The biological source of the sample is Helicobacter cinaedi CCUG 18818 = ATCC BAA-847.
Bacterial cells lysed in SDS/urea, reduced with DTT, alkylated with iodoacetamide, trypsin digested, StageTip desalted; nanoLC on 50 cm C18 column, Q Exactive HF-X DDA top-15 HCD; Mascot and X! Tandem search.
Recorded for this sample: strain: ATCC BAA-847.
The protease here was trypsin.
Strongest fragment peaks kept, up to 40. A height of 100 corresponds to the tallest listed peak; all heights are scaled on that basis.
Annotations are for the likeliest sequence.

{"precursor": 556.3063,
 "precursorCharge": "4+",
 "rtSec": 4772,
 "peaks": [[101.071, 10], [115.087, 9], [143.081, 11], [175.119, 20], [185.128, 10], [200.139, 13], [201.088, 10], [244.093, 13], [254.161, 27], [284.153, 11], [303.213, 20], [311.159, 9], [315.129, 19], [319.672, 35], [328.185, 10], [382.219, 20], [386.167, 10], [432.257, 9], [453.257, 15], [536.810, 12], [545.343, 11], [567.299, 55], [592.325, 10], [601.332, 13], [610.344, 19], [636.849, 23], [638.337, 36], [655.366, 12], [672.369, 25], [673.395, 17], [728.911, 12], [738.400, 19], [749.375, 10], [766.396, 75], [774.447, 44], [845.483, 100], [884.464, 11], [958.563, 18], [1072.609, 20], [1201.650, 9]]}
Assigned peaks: 845.483 [y7] | 766.396 [b7] | 567.299 [b5] | 774.447 [y6] | 638.337 [b6] | 319.672 [b6(2+)] | 254.161 [b2] | 672.369 [y12(2+)] | 636.849 [y11(2+)] | 1072.609 [y9] | 303.213 [y2] | 175.119 [y1] | 382.219 [b3] | 315.129 [internal AEN] | 610.344 [a6] | 738.400 [a7] | 958.563 [y8] | 673.395 [y5] | 453.257 [b4] | 601.332 [y10(2+)] | 244.093 [internal EN] | 728.911 [y13(2+)] | 536.810 [y9(2+)] | 143.081 [internal AA] | 545.343 [y4] | 284.153 [b5(2+)] | 185.128 [internal LA] | 386.167 [internal AAEN] | 592.325 [y10-18(2+)] | 201.088 [internal AE] | 749.375 [b7-17] | 101.071 [imm(Q)] | 1201.650 [y10] | 432.257 [y3] | 115.087 [internal AA-28] | 311.159 [b6-17(2+)]
Best candidate: RPQANAQLAAENIATQLEKR
Certainty: 99%
Mods: none
Monoisotopic mass: 2221.1927 Da
Precursor mass error: +1.5 ppm
Backbone bonds with an ion: 18 of 19
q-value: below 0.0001
Residues the ladder does not order: R1-P2